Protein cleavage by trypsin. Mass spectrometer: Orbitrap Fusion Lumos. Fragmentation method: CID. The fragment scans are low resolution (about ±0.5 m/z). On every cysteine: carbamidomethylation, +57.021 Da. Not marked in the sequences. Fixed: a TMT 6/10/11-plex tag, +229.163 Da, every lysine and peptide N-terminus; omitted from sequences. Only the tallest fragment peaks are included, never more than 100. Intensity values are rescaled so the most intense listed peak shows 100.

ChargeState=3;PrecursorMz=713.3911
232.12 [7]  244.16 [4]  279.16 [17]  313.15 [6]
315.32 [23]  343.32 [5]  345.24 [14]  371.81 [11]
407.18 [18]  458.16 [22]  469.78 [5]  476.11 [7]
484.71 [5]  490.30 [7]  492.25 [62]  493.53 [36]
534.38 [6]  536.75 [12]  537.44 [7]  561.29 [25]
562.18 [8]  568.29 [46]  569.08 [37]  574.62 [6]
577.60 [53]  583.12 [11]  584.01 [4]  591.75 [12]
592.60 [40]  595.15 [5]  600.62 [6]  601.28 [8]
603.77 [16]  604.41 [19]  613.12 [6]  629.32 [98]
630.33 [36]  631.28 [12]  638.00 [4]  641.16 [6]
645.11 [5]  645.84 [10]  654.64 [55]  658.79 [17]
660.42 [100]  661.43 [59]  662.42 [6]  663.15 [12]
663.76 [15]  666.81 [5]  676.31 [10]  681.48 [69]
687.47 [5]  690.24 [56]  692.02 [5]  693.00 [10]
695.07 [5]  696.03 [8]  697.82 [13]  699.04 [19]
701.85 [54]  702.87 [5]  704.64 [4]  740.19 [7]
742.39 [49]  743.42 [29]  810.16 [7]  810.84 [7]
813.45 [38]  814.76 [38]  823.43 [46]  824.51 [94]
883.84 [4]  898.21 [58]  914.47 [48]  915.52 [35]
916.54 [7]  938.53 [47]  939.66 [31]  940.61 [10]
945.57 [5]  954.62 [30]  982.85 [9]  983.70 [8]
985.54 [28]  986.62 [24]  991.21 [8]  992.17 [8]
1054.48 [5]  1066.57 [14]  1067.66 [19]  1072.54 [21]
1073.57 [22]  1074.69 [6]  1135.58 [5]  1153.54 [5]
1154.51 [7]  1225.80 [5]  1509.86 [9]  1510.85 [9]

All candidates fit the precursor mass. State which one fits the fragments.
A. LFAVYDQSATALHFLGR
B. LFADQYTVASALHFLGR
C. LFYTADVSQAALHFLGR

A
Matched ions (b and y): 30 for A, 17 for B and 18 for C.

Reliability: high
Matched peaks: y2 at 232.12, y5++ or a1 at 315.32, b1 at 343.32, y3 at 345.24, y6++ at 371.81, y7++ at 407.18, y8++ at 458.16, b2 at 490.30, y4 at 492.25, y9++ or y13+++ at 493.53, y10++ at 536.75, b3 at 561.29, b3 iso1 at 562.18, b8-H2O++ at 568.29, b8++ at 577.60, y11-H2O++ at 591.75, y11++ at 601.28, b9-H2O++ at 603.77, y5 at 629.32, y5 iso1 at 630.33, y12++ at 658.79, b4 at 660.42, b10++ at 663.76, b11++ at 699.04, y6 at 742.39, y6 iso1 at 743.42, y7 at 813.45, b5 at 823.43, y8 at 914.47, y8 iso1 at 915.52, b6 at 938.53, b6 iso1 at 939.66, b16++ at 982.85, y9 at 985.54, b7 at 1066.57, y10 at 1072.54, b8-H2O at 1135.58, b8 at 1153.54, b12 at 1509.86, b12 iso1 at 1510.85